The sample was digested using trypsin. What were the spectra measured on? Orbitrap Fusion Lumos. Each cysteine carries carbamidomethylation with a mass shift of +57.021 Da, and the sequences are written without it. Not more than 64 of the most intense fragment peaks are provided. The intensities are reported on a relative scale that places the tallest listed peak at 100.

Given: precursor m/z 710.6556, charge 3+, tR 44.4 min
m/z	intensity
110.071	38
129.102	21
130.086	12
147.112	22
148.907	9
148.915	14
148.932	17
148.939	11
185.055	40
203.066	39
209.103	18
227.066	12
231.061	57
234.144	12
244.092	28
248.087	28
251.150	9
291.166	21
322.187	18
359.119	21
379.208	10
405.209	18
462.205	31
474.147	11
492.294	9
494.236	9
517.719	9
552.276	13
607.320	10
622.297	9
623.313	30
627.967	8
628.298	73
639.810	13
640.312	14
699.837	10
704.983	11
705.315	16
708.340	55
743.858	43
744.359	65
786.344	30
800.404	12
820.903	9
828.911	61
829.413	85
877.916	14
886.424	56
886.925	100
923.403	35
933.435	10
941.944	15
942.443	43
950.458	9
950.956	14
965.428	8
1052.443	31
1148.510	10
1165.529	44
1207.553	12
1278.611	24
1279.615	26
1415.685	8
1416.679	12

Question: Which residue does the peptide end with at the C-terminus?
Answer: It is lysine (K).

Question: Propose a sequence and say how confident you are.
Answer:
  DDQDGLAHLLEHM(+31.99)AFNGSK, good, 90%

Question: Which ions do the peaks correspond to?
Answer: 110.071 H immonium, 129.102 y1-H2O, 130.086 y1-NH3, 147.112 y1, 203.066 a2, 209.103 int AH, 231.061 b2, 234.144 y2, 244.092 int DQ, 251.150 int HL, 291.166 y3, 322.187 int LAH, 359.119 b3, 379.208 int GLAH, 405.209 y4, 462.205 y8²⁺, 474.147 b4, 517.719 y9-H2O²⁺, 552.276 y5, 623.313 y6, 639.810 y11²⁺, 640.312 y11²⁺+i, 704.983 parent-NH3³⁺, 705.315 parent-NH3³⁺+i, 708.340 y12²⁺, 743.858 y13²⁺, 744.359 y13²⁺+i, 786.344 y7, 800.404 y14²⁺, 828.911 y15²⁺, 829.413 y15²⁺+i, 877.916 y16-NH3²⁺, 886.424 y16²⁺, 886.925 y16²⁺+i, 923.403 y8, 941.944 y17-NH3²⁺, 950.458 y17²⁺, 950.956 y17²⁺+i, 965.428 b9, 1052.443 y9, 1148.510 y10-NH3, 1165.529 y10, 1207.553 b11, 1278.611 y11, 1279.615 y11+i

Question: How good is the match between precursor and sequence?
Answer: The calculated m/z is 710.6567, so the error is -1.6 ppm.

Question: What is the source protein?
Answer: Peptidase M16 (CUC04_10990, A0A2G9IDH9), residues 74 to 92 (shared; other genes: 13).

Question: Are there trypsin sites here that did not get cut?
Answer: No site was missed.

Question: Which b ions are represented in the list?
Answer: b2, b3, b4, b9 and b11.